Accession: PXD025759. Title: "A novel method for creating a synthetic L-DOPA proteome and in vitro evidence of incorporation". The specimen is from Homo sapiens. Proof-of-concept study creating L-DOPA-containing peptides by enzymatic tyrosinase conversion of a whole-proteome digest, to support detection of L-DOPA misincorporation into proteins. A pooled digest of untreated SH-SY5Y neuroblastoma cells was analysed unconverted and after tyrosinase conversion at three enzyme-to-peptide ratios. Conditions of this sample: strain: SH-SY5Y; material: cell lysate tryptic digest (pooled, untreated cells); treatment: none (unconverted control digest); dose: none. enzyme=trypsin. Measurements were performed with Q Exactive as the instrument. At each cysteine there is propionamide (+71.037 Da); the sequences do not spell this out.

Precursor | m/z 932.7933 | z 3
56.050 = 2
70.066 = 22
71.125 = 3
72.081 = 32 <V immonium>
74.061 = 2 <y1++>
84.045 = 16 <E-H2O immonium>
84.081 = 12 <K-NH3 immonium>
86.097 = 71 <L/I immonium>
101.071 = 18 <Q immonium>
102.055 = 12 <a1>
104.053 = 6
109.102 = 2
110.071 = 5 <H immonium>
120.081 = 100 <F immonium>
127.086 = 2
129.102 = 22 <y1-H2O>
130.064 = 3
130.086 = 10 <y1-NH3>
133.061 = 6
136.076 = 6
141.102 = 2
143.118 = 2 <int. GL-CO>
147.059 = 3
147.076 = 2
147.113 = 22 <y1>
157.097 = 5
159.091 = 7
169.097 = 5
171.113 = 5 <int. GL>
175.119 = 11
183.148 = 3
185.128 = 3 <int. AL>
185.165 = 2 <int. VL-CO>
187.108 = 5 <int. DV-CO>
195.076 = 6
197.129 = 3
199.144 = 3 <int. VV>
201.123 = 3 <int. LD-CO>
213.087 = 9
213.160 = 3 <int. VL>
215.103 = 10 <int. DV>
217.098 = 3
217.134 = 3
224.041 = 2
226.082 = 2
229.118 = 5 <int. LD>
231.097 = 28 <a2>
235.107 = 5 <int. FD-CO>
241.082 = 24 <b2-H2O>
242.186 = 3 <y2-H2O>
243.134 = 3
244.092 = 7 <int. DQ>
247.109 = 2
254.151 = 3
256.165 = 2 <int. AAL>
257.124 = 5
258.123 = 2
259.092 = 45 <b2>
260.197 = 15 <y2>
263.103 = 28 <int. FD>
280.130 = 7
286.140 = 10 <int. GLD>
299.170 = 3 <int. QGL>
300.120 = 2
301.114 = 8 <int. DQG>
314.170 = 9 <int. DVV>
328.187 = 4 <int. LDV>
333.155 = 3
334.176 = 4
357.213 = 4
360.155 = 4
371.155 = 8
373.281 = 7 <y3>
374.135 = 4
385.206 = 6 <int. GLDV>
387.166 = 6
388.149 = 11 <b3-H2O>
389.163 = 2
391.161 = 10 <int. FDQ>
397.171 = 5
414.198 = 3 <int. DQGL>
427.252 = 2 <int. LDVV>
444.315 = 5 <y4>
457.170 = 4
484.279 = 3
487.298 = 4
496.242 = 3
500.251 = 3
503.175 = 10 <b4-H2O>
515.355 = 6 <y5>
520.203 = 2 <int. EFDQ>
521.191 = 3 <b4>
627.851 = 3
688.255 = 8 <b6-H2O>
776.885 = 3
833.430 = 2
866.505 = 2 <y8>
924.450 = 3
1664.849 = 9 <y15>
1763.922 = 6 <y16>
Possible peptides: {"EEFDQGLDVVLDDNQNVHDVAALLK": "strong"}
PTMs: none
Molecular formula: C121H190N32O44
Calculated mass: 2795.3614 Da
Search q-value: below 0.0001
Protein: Rho GTPase-activating protein 36 (ARHGAP36, Q6ZRI8)
Position in protein: 271-295
Species: Homo sapiens